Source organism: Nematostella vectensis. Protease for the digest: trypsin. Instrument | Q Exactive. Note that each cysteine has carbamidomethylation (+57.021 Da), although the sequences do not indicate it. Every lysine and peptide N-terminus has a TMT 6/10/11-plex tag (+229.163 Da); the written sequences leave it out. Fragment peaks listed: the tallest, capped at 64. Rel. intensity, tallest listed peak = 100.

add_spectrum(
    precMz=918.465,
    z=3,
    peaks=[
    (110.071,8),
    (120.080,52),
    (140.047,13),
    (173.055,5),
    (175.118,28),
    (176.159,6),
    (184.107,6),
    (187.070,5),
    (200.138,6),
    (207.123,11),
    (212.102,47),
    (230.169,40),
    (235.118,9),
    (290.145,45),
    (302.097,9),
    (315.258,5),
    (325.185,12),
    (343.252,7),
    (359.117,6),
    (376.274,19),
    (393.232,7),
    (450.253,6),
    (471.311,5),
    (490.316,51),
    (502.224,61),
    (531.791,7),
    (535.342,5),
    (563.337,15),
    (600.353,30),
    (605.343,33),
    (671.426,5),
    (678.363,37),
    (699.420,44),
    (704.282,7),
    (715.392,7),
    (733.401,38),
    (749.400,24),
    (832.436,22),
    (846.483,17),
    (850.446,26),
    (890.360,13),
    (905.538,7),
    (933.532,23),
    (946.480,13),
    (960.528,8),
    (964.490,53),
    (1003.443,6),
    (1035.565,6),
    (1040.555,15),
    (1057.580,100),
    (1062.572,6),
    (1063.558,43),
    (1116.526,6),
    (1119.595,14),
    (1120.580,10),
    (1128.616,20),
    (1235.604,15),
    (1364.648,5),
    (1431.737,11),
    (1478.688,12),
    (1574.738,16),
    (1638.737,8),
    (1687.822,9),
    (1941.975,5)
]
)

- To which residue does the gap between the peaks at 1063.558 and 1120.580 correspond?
  Here the gap is 57.022, a match for glycine (G) with its residue mass of 57.021.

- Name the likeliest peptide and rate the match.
  YGIDATNVGDEGGFAPNIQDNK, probability 99%

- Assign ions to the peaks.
  120.080 is imm(F), 173.055 is int(GD), 184.107 is int(PN-CO), 187.070 is int(DA), 212.102 is int(PN), 230.169 is tag ion, 302.097 is int(GDE), 325.185 is int(PNI), 359.117 is int(GDEG), 376.274 is y(1), 393.232 is b(1), 450.253 is b(2), 490.316 is y(2), 535.342 is a(3), 563.337 is b(3), 605.343 is y(3), 678.363 is b(4), 715.392 is y(4)-H2O, 733.401 is y(4), 749.400 is b(5), 832.436 is b(6)-H2O, 846.483 is y(5), 850.446 is b(6), 946.480 is b(7)-H2O, 960.528 is y(6), 964.490 is b(7), 1035.565 is a(8), 1040.555 is y(7)-NH3, 1057.580 is y(7), 1063.558 is b(8), 1120.580 is b(9), 1128.616 is y(8), 1235.604 is b(10), 1364.648 is b(11), 1478.688 is b(13)

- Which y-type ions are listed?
  y1, y2, y3, y4, y5, y6, y7 and y8.

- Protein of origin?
  Enolase (NEMVEDRAFT_v1g229475, A7S5Z0), residues 200 to 221.

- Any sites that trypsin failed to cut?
  No.

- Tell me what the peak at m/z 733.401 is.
  The ion observed at m/z 733.401 is y(4). It represents the last 4 residues (QDNK), charge 1+.